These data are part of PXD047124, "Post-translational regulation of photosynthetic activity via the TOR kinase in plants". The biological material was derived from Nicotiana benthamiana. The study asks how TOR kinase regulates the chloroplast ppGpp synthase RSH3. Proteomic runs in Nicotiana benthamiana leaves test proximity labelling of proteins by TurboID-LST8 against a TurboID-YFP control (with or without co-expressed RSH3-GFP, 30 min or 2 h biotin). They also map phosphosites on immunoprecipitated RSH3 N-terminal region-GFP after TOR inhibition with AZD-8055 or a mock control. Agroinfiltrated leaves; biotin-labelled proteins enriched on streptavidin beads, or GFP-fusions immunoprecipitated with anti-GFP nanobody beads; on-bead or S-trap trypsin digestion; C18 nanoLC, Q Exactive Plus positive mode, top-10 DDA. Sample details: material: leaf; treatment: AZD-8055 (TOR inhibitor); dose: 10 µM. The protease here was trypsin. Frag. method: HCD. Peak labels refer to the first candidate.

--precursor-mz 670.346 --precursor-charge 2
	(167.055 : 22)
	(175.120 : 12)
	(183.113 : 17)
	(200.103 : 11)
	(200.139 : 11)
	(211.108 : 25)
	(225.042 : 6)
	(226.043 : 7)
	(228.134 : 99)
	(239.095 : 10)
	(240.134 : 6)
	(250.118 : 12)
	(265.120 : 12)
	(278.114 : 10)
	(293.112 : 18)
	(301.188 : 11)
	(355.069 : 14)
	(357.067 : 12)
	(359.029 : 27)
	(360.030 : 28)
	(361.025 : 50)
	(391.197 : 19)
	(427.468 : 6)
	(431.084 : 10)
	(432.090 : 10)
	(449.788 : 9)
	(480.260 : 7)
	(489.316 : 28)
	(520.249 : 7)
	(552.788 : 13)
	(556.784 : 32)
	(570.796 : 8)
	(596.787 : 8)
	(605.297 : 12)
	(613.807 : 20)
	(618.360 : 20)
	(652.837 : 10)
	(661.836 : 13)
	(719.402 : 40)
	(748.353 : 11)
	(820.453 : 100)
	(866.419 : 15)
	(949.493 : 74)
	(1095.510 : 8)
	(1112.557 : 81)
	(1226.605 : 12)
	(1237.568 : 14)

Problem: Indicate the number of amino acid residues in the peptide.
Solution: Peptide length = 11 residues.

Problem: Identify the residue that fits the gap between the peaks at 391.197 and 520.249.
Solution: Observed 129.052, residue mass 129.043, matched to glutamate (E).

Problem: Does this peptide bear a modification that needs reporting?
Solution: Modifications to report: none.

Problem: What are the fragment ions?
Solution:
mz,ion
820.453,y7
228.134,b2
1112.557,y9
949.493,y8
719.402,y6
556.784,y9(2+)
489.316,y4
211.108,b2-17
613.807,y10(2+)
618.360,y5
391.197,b3
293.112,YE internal
661.836,prec-17(2+)
605.297,y10-17(2+)
265.120,YE-28 internal
1226.605,y10
250.118,NY-28 internal
200.139,a2
278.114,NY internal
520.249,b4

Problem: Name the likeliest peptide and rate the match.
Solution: {"LNYETTESRVK": "secure, 99%"}

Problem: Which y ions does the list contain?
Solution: y4, y5, y6, y7, y8, y9 and y10.